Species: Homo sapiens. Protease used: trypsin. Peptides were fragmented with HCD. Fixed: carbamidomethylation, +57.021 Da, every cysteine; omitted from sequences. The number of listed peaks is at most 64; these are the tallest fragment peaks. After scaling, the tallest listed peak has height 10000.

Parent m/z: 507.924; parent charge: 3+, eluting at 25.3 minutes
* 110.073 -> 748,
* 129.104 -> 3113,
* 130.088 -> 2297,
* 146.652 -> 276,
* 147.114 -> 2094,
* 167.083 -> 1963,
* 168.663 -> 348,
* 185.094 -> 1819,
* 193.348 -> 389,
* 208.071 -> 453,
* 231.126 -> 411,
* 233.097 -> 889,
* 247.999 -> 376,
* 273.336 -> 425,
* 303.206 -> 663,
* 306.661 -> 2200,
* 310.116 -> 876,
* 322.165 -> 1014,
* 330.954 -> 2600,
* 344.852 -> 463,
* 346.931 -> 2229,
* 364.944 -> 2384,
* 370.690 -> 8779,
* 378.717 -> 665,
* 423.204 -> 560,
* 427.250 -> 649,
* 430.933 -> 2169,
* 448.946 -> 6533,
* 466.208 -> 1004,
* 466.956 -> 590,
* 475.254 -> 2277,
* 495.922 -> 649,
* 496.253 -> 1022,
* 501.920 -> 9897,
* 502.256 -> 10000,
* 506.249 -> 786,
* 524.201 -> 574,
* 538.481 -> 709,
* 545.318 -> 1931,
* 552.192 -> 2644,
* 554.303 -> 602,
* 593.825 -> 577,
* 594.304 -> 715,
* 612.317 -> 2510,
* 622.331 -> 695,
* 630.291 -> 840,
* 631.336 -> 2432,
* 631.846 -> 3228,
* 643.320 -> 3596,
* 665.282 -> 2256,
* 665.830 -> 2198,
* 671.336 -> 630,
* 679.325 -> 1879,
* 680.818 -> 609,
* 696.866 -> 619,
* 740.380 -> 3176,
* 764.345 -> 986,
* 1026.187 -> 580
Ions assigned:
| m/z | ion |
|---|---|
| 147.114 | y1 |
| 303.206 | y3 |
| 475.254 | y5 |
| 612.317 | y6 |
| 306.661 | y6²⁺ |
| 545.318 | y10²⁺ |
| 631.336 | y12²⁺ |
| 696.866 | y13²⁺ |
| 129.104 | y1-H2O |
| 130.088 | y1-NH3 |
| 594.304 | y6-H2O |
| 593.825 | y11-H2O²⁺ |
| 622.331 | y12-H2O²⁺ |
| 552.192 | b5-H2O |
| 665.282 | b6-H2O |
| 764.345 | b7-H2O |
| 630.291 | b12-NH3²⁺ |
| 679.325 | b13-H2O²⁺ |
| 233.097 | a2 |
| 501.920 | prec-H2O³⁺ |
| 502.256 | prec-NH3³⁺ |
| 310.116 | int GDH |
| 423.204 | int GDHL |
| 110.073 | immonium H |
Assignment: EMGDHLVKHGDGVK
Confidence: very strong, 99%
Monoisotopic mass: 1520.7406 Da
Share of listed intensity explained: 50%
From protein: 4-hydroxyphenylpyruvate dioxygenase (HPD, P32754)
Residues: 81-94
Order taken from the database: G3-D4, H5-K8, G10-D11, G12-V13